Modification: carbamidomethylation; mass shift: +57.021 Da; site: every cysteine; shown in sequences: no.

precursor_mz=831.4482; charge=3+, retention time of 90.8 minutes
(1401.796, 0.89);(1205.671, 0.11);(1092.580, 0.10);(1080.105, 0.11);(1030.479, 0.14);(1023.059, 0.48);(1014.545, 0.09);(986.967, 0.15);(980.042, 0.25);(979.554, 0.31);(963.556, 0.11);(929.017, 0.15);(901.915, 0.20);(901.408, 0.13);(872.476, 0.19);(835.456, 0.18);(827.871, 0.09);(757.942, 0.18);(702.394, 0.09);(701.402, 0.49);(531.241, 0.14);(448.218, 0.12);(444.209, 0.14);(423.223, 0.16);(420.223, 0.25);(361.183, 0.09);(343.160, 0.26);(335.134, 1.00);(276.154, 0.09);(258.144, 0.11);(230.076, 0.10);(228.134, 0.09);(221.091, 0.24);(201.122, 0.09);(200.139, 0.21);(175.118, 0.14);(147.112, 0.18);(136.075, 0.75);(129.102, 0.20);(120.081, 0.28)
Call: YGNLSTLNDIPVLEKGEIIFEK, very strong, 99%
Modifications: none; Elemental formula: C114H182N26O36; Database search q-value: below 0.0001; Taxon: Marchantia polymorpha; Order not shown by the fragments: Y1-G2, S5-T6, N8-D9, P11-V12, G16-I19
Interpreted peaks: 335.134 [b3] | 1401.796 [y12] | 136.075 [imm. Y] | 701.402 [y12++] | 1023.059 [y18++] | 120.081 [imm. F] | 343.160 [int LND] | 420.223 [a4] | 221.091 [b2] | 200.139 [int NL-CO] | 129.102 [y1-H2O] | 872.476 [y15++] | 147.112 [y1] | 835.456 [y7] | 757.942 [y13++] | 423.223 [y3] | 929.017 [y16++] | 444.209 [int TLND] | 448.218 [b4] | 1205.671 [y10] | 963.556 [y8] | 258.144 [y2-H2O] | 230.076 [int ND] | 1092.580 [y9] | 228.134 [int NL] | 201.122 [int LS] | 276.154 [y2] | 1014.545 [y18-NH3++]

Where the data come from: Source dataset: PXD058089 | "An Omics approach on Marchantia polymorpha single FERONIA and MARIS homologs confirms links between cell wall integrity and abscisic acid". Origin (species): Marchantia polymorpha. The sample: run type: fraction series; material: thallus with rhizoids; pooled conditions: Tak-1, Tak-2, Mpfer-1, Mpmri-1; extract: strong cation exchange fractionation; fraction: SCX fraction 8. The digestion used trypsin. Recorded with HCD fragmentation (instrument: Q Exactive Plus).